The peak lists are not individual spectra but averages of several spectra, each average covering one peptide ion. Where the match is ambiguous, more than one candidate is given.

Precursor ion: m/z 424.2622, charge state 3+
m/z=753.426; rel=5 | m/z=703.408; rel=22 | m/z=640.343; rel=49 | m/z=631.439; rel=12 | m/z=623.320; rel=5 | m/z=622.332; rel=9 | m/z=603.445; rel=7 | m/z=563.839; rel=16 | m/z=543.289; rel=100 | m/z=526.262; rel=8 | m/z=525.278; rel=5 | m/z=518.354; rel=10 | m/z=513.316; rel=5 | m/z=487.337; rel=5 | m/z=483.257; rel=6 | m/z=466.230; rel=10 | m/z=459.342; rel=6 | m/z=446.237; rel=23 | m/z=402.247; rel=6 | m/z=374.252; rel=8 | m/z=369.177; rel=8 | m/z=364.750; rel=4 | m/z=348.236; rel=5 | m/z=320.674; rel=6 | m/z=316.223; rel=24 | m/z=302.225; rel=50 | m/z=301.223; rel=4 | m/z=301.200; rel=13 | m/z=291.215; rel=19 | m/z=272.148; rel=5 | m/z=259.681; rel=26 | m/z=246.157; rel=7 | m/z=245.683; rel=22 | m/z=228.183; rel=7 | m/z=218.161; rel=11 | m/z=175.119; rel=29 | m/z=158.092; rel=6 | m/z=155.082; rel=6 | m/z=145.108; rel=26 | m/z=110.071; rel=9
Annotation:
intact tag	145.108
int PG	155.082
y1-NH3	158.092
y1	175.119
a1	218.161
b1	246.157
b2^2	259.681
y5^2	272.148
b3^2	316.223
y6^2	320.674
b4^2	364.750
int PGVD	369.177
y4	446.237
int PPGVD	466.230
y8^2	513.316
b2	518.354
y5-H2O	525.278
y5-NH3	526.262
y5	543.289
a3	603.445
y6-H2O	622.332
y6-NH3	623.320
b3	631.439
y6	640.343
y7	753.426
Peptide call: (itraq4)-TK(itraq4)LPPGVDR
Reliability: 99%
Chemical formula: C51[13C]6H99N15[15N]2O15 | Explained intensity: 67% | Residues whose order the peaks leave open: G6-D8

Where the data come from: The sample derives from Plasmodium falciparum. Spectra were acquired by HCD fragmentation.